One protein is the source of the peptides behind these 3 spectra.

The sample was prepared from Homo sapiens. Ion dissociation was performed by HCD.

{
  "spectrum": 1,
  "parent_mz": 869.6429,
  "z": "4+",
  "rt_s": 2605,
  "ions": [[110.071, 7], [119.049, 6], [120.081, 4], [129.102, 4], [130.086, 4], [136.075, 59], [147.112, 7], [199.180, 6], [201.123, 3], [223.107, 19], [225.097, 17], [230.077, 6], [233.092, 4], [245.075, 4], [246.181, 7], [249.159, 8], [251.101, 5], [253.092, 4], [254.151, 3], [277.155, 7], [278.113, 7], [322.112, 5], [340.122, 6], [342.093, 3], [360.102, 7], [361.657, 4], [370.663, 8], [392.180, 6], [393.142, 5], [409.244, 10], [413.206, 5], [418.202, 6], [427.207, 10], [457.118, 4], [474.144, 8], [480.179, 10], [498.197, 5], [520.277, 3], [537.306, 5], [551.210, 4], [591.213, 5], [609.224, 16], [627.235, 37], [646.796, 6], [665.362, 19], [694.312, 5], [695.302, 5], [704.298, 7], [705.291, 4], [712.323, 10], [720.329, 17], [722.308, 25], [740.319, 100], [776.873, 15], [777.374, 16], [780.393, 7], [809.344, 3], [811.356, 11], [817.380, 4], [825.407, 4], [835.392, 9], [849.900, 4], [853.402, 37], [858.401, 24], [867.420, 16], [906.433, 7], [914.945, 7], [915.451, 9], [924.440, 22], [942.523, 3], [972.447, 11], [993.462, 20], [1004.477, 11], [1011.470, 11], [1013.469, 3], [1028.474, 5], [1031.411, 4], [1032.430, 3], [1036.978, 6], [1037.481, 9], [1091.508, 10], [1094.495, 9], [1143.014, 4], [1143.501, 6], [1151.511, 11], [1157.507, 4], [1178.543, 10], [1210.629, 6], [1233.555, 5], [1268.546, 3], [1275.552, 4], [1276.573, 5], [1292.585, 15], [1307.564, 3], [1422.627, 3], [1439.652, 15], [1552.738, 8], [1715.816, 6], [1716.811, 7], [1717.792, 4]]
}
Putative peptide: SHDGTELLASYNDEDIYLFNSSHSDGAQYVK
Assignment confidence: confident, 99%
Peaks accounted for: 147.112 = y1, 246.181 = y2, 409.244 = y3, 537.306 = y4, 665.362 = y6, 780.393 = y7, 867.420 = y8, 1004.477 = y9, 1091.508 = y10, 1178.543 = y11, 1292.585 = y12, 646.796 = y12++, 1439.652 = y13, 720.329 = y13++, 1552.738 = y14, 776.873 = y14++, 858.401 = y15++, 914.945 = y16++, 1036.978 = y18++, 1094.495 = y19++, 1151.511 = y20++, 1276.573 = y22++, 993.462 = y26+++, 225.097 = b2, 340.122 = b3, 498.197 = b5, 627.235 = b6, 740.319 = b7, 370.663 = b7++, 853.402 = b8, 427.207 = b8++, 924.440 = b9, 1011.470 = b10, 129.102 = y1-H2O, 130.086 = y1-NH3, 520.277 = y4-NH3, 1275.552 = y12-NH3, 1422.627 = y13-NH3, 1028.474 = y18-NH3++, 322.112 = b3-H2O, 480.179 = b5-H2O, 609.224 = b6-H2O, 722.308 = b7-H2O, 361.657 = b7-H2O++, 835.392 = b8-H2O, 418.202 = b8-H2O++, 906.433 = b9-H2O, 712.323 = a7, 825.407 = a8, 223.107 = int SY-CO, 230.077 = int ND, 233.092 = int SY-H2O, 245.075 = int DE, 249.159 = int IY-CO, 251.101 = int SY, 253.092 = int HD, 277.155 = int IY, 278.113 = int YN, 342.093 = int DED-H2O, 360.102 = int DED, 392.180 = int DIY, 393.142 = int YND, 474.144 = int NDED, 110.071 = imm H, 120.081 = imm F, 136.075 = imm Y, 777.374 = y14++ M+1, 915.451 = y16++ M+1, 1037.481 = y18++ M+1

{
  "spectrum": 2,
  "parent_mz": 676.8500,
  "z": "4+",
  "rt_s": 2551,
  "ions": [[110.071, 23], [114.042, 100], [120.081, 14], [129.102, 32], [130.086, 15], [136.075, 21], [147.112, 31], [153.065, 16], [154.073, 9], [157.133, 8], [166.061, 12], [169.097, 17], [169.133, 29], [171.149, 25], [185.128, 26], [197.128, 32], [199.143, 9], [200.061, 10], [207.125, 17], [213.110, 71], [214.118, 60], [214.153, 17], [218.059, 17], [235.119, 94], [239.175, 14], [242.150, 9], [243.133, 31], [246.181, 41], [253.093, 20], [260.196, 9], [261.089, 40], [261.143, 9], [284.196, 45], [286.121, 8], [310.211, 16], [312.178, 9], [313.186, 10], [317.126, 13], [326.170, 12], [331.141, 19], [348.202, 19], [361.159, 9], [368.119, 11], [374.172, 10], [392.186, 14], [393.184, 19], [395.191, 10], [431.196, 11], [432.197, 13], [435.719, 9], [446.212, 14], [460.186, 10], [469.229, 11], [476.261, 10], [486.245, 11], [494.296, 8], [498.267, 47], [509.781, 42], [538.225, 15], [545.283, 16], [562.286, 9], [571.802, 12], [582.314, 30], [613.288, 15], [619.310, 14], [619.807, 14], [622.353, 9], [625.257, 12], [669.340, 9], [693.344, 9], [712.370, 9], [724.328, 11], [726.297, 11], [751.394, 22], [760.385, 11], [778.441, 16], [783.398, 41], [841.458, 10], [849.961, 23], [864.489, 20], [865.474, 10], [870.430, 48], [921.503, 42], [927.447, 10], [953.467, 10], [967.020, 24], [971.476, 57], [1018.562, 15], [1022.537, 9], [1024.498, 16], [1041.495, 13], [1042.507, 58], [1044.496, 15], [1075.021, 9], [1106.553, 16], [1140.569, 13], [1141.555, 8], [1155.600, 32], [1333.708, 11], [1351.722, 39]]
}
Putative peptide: GVVNC[Carbamidomethyl]LEPHPHLPVLATSGLDHDVK
Assignment confidence: confident, 99%
Peaks accounted for: 147.112 = y1, 246.181 = y2, 498.267 = y4, 613.288 = y5, 783.398 = y7, 870.430 = y8, 435.719 = y8++, 971.476 = y9, 486.245 = y9++, 1042.507 = y10, 1155.600 = y11, 1351.722 = y13, 849.961 = y16++, 967.020 = y18++, 130.086 = y1-NH3, 953.467 = y9-H2O, 1024.498 = y10-H2O, 1333.708 = y13-H2O, 1022.537 = y19-H2O++, 129.102 = a2, 284.196 = int VLA, 310.211 = int LPV, 313.186 = int VVN, 348.202 = int PHL, 368.119 = int DHD, 469.229 = int PHPH, 582.314 = int PHPHL, 110.071 = imm H

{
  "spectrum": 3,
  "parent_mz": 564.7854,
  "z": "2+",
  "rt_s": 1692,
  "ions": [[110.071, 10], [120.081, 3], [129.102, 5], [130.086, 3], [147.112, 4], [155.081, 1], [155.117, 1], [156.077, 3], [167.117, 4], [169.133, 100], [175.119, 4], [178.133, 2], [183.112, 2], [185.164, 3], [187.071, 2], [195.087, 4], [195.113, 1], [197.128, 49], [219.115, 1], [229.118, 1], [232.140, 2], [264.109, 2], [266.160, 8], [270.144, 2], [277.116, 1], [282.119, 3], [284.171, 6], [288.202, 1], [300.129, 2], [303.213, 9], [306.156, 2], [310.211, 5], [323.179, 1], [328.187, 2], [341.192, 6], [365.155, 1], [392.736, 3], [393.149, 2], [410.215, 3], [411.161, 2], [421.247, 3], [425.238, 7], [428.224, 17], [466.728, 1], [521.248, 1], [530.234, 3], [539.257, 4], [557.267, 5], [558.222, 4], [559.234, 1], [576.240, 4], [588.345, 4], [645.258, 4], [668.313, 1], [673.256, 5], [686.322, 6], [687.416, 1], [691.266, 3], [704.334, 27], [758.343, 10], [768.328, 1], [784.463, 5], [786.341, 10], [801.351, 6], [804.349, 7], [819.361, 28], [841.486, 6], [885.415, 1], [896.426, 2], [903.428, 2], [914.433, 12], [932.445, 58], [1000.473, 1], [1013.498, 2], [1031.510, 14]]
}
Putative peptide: PVLDFESGHK
Assignment confidence: confident, 99%
Peaks accounted for: 147.112 = y1, 284.171 = y2, 341.192 = y3, 428.224 = y4, 557.267 = y5, 704.334 = y6, 819.361 = y7, 932.445 = y8, 466.728 = y8++, 1031.510 = y9, 197.128 = b2, 310.211 = b3, 425.238 = b4, 129.102 = y1-H2O, 130.086 = y1-NH3, 266.160 = y2-H2O, 323.179 = y3-H2O, 410.215 = y4-H2O, 539.257 = y5-H2O, 686.322 = y6-H2O, 801.351 = y7-H2O, 914.433 = y8-H2O, 1013.498 = y9-H2O, 169.133 = a2, 195.087 = int GH, 229.118 = int LD, 264.109 = int SGH-H2O, 277.116 = int FE, 282.119 = int SGH, 328.187 = int VLD, 411.161 = int ESGH, 110.071 = imm H, 120.081 = imm F

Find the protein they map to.
DDB1- and CUL4-associated factor 8 (DCAF8, Q5TAQ9).

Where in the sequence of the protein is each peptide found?
PVLDFESGHK (227-236), SHDGTELLASYNDEDIYLFNSSHSDGAQYVK (396-426), GVVNCLEPHPHLPVLATSGLDHDVK (479-503).

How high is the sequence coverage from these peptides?
The sequence coverage is 66 of 597 residues, equal to 11%.